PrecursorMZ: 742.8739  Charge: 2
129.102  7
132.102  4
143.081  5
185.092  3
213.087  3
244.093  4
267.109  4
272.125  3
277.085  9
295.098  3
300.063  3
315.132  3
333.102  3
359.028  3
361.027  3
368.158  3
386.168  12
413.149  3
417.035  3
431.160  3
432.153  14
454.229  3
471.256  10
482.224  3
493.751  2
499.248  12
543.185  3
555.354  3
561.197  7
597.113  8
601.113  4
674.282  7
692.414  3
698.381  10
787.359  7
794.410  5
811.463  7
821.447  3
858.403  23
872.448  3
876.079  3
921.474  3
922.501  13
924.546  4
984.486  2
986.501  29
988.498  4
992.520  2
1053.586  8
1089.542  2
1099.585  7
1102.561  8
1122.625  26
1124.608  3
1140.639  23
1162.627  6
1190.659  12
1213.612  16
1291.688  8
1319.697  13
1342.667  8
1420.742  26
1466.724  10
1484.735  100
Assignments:
| m/z | ion |
|---|---|
| 143.081 | b2 |
| 244.093 | internal-EN |
| 267.109 | internal-EH |
| 272.125 | b3 |
| 277.085 | y2-H2O |
| 295.098 | y2 |
| 315.132 | internal-AEN |
| 368.158 | b4-H2O |
| 386.168 | b4 |
| 432.153 | y3 |
| 471.256 | a5 |
| 482.224 | b5-NH3 |
| 493.751 | y8++ |
| 499.248 | b5 |
| 543.185 | y4-H2O |
| 561.197 | y4 |
| 674.282 | y5 |
| 698.381 | b7 |
| 787.359 | y6 |
| 811.463 | b8 |
| 858.403 | y7 |
| 922.501 | y8-CH4SO |
| 924.546 | b9 |
| 986.501 | y8 |
| 1053.586 | b10 |
| 1099.585 | y9 |
| 1190.659 | b11 |
| 1213.612 | y10 |
| 1319.697 | b12 |
| 1342.667 | y11 |
| 1484.735 | precursor |
Call: AAENIKALIEHEM(+15.99) (confidence 99%)
Modifications: oxidation on M13
Bond coverage: 11 of 12
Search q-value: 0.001

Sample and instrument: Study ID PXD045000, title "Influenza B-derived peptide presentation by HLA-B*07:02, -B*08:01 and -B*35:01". The sample was prepared from Homo sapiens. Conditions of this sample: strain: C1R.B*07:02; material: B-lymphoblastoid cells; genotype: transfected with HLA-B*07:02; treatment: uninfected; extract: HLA class I peptides immunopurified with W6/32 antibody; fraction: pool 6. Protease treatment was omitted before the peptides were measured. The data come from Q Exactive.